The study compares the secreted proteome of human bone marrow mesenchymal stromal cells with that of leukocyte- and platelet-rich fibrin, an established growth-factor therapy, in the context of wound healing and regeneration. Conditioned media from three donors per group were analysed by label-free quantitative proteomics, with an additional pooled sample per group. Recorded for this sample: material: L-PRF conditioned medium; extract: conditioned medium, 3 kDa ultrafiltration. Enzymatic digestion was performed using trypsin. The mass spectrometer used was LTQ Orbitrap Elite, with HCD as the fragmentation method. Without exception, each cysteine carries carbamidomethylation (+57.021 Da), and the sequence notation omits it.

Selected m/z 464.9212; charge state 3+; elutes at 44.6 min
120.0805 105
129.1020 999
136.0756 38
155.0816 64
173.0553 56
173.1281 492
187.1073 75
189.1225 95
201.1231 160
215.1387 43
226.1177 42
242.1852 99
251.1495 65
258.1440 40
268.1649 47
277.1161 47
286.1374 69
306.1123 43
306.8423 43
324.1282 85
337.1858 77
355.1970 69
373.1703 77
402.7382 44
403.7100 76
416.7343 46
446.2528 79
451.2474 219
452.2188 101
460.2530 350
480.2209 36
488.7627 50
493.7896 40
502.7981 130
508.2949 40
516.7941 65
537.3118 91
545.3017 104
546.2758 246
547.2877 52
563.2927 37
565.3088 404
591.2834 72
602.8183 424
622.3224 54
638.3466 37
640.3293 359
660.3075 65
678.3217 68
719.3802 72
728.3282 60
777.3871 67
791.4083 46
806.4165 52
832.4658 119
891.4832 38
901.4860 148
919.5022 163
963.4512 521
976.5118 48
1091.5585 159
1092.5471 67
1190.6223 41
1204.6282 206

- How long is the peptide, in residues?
  Peptide length = 14 residues.

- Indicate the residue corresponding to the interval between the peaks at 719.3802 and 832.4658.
  The spacing of 113.0856 matches leucine or isoleucine (L/I), whose residue mass is 113.0841.

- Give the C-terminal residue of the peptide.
  Alanine, written A.

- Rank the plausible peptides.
  IKGEHPGLSIGDVA 99%

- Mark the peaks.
  189.1225 y2 | 242.1852 b2 | 258.1440 int GLS | 268.1649 int PGL | 286.1374 y3-H2O | 324.1282 int GEH | 355.1970 int PGLS | 373.1703 int SIGD | 416.7343 b8²⁺ | 451.2474 b9-H2O²⁺ | 460.2530 b9²⁺ | 516.7941 b10²⁺ | 537.3118 a5 | 545.3017 b11²⁺ | 565.3088 b5 | 602.8183 b12²⁺ | 640.3293 y13²⁺ | 719.3802 b7 | 832.4658 b8 | 901.4860 b9-H2O | 919.5022 b9 | 1204.6282 b12

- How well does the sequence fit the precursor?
  The calculated m/z comes out at 464.9209, for an error of +0.6 ppm.

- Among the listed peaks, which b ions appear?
  b2, b5, b7, b8, b9, b10, b11 and b12.

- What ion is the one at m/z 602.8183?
  m/z: 602.8183 | Ion: b12²⁺ | Description: the first 12 residues (IKGEHPGLSIGD), charge 2+